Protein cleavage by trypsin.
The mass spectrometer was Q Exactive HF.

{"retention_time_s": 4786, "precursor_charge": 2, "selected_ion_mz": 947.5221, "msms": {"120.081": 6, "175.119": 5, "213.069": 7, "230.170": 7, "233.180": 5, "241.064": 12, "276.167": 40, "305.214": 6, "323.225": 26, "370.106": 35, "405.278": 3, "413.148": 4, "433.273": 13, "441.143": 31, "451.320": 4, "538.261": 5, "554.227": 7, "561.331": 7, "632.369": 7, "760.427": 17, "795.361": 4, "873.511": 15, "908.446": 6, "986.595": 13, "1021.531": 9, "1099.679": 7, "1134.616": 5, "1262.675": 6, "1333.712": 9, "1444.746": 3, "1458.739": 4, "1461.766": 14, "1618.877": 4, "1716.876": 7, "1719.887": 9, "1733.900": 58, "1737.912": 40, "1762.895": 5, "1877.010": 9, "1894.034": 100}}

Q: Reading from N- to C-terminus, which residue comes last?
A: Arginine, i.e. R.

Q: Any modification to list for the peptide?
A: Yes, specifically a TMTpro tag on the N-terminus.

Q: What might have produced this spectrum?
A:
1) [TMTpro]-QQAQILLQEFDTR - 99%

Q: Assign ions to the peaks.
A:
| m/z | ion |
|---|---|
| 120.081 | imm. F |
| 175.119 | y1 |
| 276.167 | y2 |
| 305.214 | cleaved tag |
| 405.278 | a1 |
| 433.273 | b1 |
| 538.261 | y4 |
| 561.331 | b2 |
| 632.369 | b3 |
| 760.427 | b4 |
| 795.361 | y6 |
| 873.511 | b5 |
| 908.446 | y7 |
| 986.595 | b6 |
| 1021.531 | y8 |
| 1099.679 | b7 |
| 1134.616 | y9 |
| 1262.675 | y10 |
| 1333.712 | y11 |
| 1444.746 | y12-NH3 |
| 1461.766 | y12 |
| 1618.877 | b11 |
| 1894.034 | precursor |

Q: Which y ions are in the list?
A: y1, y2, y4, y6, y7, y8, y9, y10, y11 and y12.

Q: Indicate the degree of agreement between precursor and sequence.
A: The error is +0.8 ppm, given a calculated m/z of 947.5213.

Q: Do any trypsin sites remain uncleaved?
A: Missed sites: 0.

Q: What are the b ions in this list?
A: b1, b2, b3, b4, b5, b6, b7 and b11.